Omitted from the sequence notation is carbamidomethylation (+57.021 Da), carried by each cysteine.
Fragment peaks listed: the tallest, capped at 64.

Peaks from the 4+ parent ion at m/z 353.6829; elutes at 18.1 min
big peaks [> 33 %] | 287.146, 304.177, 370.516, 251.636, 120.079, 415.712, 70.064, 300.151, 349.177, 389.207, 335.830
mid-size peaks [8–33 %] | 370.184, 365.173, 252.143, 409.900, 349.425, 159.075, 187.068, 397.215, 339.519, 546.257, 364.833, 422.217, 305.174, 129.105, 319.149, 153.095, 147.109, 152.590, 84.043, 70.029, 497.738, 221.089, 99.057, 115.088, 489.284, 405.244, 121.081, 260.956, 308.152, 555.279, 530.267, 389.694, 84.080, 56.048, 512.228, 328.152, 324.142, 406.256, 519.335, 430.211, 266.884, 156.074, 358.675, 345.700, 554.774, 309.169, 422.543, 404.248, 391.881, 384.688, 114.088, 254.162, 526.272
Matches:
  FRPENLEHNQK, highly likely
Elemental formula: C61H94N20O19
Monoisotopic mass: 1410.7004 Da
Bond coverage: 6 of 10
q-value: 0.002
From protein: NADP-dependent oxidoreductase domain-containing protein (L484_022319, W9QJ44)
Position in protein: 239-249
Residues whose order the peaks leave open: P3-E4, N5-E7, N9-Q10
Peak assignments: imm P = 70.064, imm E-H2O = 84.043, imm K-NH3 = 84.080, imm F = 120.079, b2 2+ = 152.590, b2-NH3 = 287.146, b2 = 304.177, parent-H2O 4+ = 349.177, parent-NH3 4+ = 349.425, y9 3+ = 370.184, y3 = 389.207, y10 3+ = 422.217, b10 3+ = 422.543, y8-NH3 2+ = 497.738, y4 = 526.272, b4 = 530.267, y9-NH3 2+ = 546.257, y9 2+ = 554.774, y9 2+ 13C = 555.279

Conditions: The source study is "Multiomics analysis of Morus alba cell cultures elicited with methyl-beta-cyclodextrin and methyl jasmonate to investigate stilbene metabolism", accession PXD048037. The sample analysed here came from Morus alba. enzyme=trypsin. The spectra come from 6550 iFunnel Q-TOF LC/MS, and fragmentation was by CID.